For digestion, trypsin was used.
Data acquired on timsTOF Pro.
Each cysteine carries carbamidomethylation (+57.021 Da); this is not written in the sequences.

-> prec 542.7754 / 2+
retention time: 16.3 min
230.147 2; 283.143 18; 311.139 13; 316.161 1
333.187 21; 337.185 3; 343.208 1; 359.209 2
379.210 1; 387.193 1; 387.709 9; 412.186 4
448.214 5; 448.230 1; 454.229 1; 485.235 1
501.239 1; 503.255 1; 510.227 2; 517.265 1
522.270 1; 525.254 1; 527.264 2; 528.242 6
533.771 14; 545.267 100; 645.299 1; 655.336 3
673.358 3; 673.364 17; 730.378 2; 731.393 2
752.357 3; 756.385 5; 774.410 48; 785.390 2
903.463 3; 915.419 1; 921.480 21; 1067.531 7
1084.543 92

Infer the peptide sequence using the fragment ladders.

Precursor m/z 542.7754, charge 2+, neutral mass 1083.536 Da.

For the y series, read from the C-terminus and start from water plus a proton (19.018):
y(n) 333.187: +314.169 = possibly K + W (order not shown)
y(n) 448.214: +115.027 = D
y(n) 545.267: +97.053 = P
y(n) 673.364: +128.097 = K
y(n) 774.410: +101.046 = T
y(n) 921.480: +147.070 = F
Mass difference, last y ion to MH+: 163.06 = Y

b ladder as read from the N-terminus, with a proton (1.007) as the base:
b2 311.139: +310.132 = possibly F + Y (order not shown)
b3 412.186: +101.047 = T
b(n) 752.357: +340.171 = a stretch that the mass alone does not identify
MH+ - H2O - last b ion: 314.18 = possibly K + W (order not shown)

What the steps support is YFTKPD<314.169>; they leave the rest open.

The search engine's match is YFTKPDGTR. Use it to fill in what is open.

314.169 Da is GTR, whose residues add up to 314.170.
The whole peptide comes to 1083.535 Da, against 1083.536 measured.

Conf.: 0.99
Peak labels:
a2 283.14
b2 311.14
y3-NH3 316.16
y3 333.19
y6 2+ 337.19
y7 2+ 387.71
b3 412.19
y4 448.21
b4-H2O 522.27
y5-NH3 528.24
p-H2O 2+ 533.77
y5 545.27
y6 673.36
b6 752.36
y7 774.41
y8-H2O 903.46
y8 921.48
p 1084.54